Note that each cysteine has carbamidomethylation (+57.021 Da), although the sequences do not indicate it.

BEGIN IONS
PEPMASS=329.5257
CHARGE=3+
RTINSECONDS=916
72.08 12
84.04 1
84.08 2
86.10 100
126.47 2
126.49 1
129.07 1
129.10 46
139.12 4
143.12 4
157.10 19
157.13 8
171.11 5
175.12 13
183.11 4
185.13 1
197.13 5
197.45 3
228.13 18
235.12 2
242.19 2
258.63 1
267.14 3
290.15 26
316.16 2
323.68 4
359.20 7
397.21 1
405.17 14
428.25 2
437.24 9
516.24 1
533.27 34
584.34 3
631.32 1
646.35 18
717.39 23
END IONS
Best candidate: LGVALKDDR, 99%
Formula: C42H75N13O14
Mass error: -0.4 ppm
Explained intensity: 93%
Backbone bonds with an ion: 8 of 8
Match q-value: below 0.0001
Taxon: Sordaria macrospora
Precursor neutral mass: 985.555 Da
Stretches of unproven order: none
Fragment annotation: immonium V at 72.08, immonium K-NH3 at 84.08, immonium L/I at 86.10, internal GV-CO at 129.10, a2 at 143.12, internal GV at 157.10, internal AL-CO at 157.13, b2 at 171.11, y1 at 175.12, internal AL at 185.13, internal GVA at 228.13, a3 at 242.19, y4-NH3 2+ at 258.63, y4 2+ at 267.14, y2 at 290.15, y5 2+ at 323.68, y6 2+ at 359.20, y3 at 405.17, internal ALKD at 428.25, y8 2+ at 437.24, y4-NH3 at 516.24, y4 at 533.27, y5 at 646.35, y6 at 717.39

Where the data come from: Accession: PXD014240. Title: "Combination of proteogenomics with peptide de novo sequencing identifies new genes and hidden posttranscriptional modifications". Sampled organism(s): Sordaria macrospora. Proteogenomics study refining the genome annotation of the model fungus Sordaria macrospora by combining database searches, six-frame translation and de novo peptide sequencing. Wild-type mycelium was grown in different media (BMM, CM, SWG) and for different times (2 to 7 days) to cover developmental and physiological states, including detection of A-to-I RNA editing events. The sample: strain: R19027 (wild type); genotype: wild type; genome: PRJNA391581; material: mycelium; time: 7 days; medium: BMM liquid medium; method: trypsin digestion, pH 8. Enzyme used for proteolysis: trypsin.